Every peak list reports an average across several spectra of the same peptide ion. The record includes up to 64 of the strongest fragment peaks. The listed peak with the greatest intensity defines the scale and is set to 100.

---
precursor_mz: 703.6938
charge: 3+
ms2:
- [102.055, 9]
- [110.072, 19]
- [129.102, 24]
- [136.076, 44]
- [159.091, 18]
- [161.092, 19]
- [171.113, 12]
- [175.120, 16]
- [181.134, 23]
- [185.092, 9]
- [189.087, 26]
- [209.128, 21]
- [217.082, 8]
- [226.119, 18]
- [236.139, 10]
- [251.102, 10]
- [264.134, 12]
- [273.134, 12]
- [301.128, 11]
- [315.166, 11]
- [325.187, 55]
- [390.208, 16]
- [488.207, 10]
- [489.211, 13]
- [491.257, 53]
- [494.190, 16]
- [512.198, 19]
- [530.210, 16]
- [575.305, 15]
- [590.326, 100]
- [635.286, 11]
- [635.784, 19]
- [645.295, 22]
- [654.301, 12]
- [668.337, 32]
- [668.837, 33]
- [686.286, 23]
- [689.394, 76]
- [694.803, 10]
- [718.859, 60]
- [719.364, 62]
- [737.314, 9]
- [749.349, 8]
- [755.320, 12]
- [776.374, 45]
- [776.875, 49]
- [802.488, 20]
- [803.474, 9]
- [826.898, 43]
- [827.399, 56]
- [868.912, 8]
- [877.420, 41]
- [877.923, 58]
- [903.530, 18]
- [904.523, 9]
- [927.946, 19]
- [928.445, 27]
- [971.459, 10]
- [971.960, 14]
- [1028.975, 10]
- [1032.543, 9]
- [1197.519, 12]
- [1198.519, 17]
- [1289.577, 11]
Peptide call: TSSETKISNEETLVVTTNR [99%]
Modified residues: none
Monoisotopic mass: 2108.0597 Da
Bonds covered: 8 of 18
Protein match: Protein YoeA (yoeA, P76356)
Order not shown by the fragments: T1-S2, S3-E11, T17-N18
Fragment assignments: E immonium at 102.055, a2 at 161.092, y1 at 175.120, b2 at 189.087, internal ISN at 315.166, y3 at 390.208, b5-H2O at 488.207, y4 at 491.257, y5 at 590.326, b12-H2O 2+ at 645.295, b12 2+ at 654.301, y6 at 689.394, y7 at 802.488, y8 at 903.530, y8 13C at 904.523, b12-H2O at 1289.577

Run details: The sample comes from Escherichia coli. The data were collected using HCD fragmentation.